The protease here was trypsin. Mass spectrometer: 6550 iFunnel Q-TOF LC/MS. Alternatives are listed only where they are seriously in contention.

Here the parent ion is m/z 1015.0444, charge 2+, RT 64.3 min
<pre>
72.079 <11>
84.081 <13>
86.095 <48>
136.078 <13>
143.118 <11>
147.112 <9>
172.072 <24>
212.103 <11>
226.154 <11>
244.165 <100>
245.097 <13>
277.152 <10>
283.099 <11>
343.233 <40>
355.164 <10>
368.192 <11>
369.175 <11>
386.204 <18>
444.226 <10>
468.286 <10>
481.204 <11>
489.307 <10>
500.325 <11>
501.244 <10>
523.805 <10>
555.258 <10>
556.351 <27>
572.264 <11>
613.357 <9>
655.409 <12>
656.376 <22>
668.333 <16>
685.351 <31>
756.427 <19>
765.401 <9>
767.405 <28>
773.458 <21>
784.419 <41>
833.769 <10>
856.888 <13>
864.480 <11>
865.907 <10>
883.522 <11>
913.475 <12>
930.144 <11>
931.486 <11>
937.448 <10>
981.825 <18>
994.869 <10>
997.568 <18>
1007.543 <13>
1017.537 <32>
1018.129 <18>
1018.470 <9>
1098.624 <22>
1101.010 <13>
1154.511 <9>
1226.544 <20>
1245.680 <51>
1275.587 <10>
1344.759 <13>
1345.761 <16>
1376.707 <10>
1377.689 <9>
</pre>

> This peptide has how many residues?
Its length is 20 residues.

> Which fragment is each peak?
72.079 = imm. V; 84.081 = imm. K-NH3; 86.095 = imm. L/I; 147.112 = y1; 172.072 = b2; 226.154 = y2-H2O; 244.165 = y2; 343.233 = y3; 368.192 = b4-H2O; 369.175 = b4-NH3; 386.204 = b4; 556.351 = y6; 572.264 = b6; 655.409 = y7; 668.333 = b7-NH3; 685.351 = b7; 756.427 = a8; 784.419 = b8; 883.522 = y9; 913.475 = b9-H2O; 931.486 = b9; 997.568 = y10; 1098.624 = y11; 1245.680 = y12; 1344.759 = y13; 1345.761 = y13 isotope

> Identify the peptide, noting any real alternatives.
GNITEGLVFTNEVVGGVVPK, 99%

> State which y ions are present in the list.
y1, y2, y3, y6, y7, y9, y10, y11, y12 and y13.

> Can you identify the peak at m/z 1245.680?
That's y12 at m/z 1245.680, in other words the last 12 residues (FTNEVVGGVVPK), charge 1+.